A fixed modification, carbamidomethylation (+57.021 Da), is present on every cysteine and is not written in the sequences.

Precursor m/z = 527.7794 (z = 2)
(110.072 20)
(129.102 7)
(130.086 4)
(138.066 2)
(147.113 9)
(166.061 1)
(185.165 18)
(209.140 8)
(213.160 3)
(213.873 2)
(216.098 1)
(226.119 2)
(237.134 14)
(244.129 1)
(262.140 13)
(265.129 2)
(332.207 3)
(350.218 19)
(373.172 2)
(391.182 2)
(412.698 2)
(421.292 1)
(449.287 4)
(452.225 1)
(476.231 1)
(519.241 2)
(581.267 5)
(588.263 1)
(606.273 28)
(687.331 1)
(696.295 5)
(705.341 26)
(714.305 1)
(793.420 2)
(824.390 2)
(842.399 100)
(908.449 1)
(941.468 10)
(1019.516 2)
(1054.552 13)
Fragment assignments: 147.113 is y1 +K; 262.140 is y2 +D; 391.182 is y3 +E; 519.241 is y4 +Q; 606.273 is y5 +S; 705.341 is y6 +V; 842.399 is y7 +H; 941.468 is y8 +V; 213.160 is b2 +LV; 350.218 is b3 +H; 449.287 is b4 +V; 793.420 is b7 +SQE; 908.449 is b8 +D; 129.102 is y1-H2O; 130.086 is y1-NH3; 244.129 is y2-H2O; 373.172 is y3-H2O; 588.263 is y5-H2O; 687.331 is y6-H2O; 824.390 is y7-H2O; 412.698 is y7-H2O(2+); 332.207 is b3-H2O; 185.165 is a2; 421.292 is a4; 1054.552 is prec; 209.140 is int VH-CO; 216.098 is int SQ; 237.134 is int VH; 452.225 is int HVSQ; 110.072 is immonium H
Best candidate: LVHVSQEDK (0.99)
PTMs: none
Elemental formula: C45H75N13O16
Backbone bonds with an ion: 8 of 8
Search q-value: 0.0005
Protein match: Dynamin-1-like protein (DNM1L, O00429)

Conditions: Sampled organism(s): Homo sapiens. Experimental condition: strain: U2OS; material: cell lysate pull-down (bound fraction); extract: nanotrap immunoprecipitation. Protease used: trypsin. Mass spectrometer: Q Exactive HF. Fragment m/z values are singly charged equivalents where a charge could be assigned, and as recorded otherwise.